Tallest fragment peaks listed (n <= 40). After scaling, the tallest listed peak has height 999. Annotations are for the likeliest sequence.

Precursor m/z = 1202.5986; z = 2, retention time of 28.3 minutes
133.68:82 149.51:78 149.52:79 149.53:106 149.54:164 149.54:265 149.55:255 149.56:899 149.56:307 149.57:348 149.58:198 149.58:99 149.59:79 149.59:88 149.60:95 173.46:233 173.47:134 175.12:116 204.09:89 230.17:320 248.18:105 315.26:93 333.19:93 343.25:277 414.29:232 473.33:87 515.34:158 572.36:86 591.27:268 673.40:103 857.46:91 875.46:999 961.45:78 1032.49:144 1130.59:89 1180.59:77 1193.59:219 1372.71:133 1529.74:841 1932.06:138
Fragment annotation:
| m/z | ion |
|---|---|
| 175.12 | y1 |
| 230.17 | tag ion |
| 315.26 | a1 |
| 333.19 | y3 |
| 343.25 | b1 |
| 414.29 | b2 |
| 515.34 | b3 |
| 572.36 | b4 |
| 591.27 | y5 |
| 673.40 | b5 |
| 857.46 | b7-H2O |
| 875.46 | b7 |
| 961.45 | y9 |
| 1032.49 | y10 |
| 1130.59 | b10 |
| 1193.59 | p-H2O++ |
| 1372.71 | b12 |
| 1529.74 | y15 |
Match: (+229.16)-LATGTSDPASLEAALADEEASR (prob. 99%)
Mods: a TMT 6/10/11-plex tag on the N-terminus
Formula: C97[13C]4H167N26[15N]O40
Calculated mass: 2403.1968 Da
Cleavages seen: 12 of 21
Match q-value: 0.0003
Organism: Chaetomium thermophilum
Stretches of unproven order: S6-D7, P8-S10, L11-E12, A14-D17, A20-S21

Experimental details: The specimen is from Thermochaetoides thermophila. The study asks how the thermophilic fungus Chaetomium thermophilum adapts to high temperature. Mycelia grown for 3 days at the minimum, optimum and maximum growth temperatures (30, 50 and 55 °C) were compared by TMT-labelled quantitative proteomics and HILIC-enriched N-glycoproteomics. Sample details: strain: CGMCC 3.17990; material: mycelium; medium: CCM medium; time: 3 days growth; temperature: 30, 50 and 55 °C mixed in one TMT set; fraction: 1. Digest: trypsin. Recorded with HCD fragmentation (instrument: Q Exactive Plus).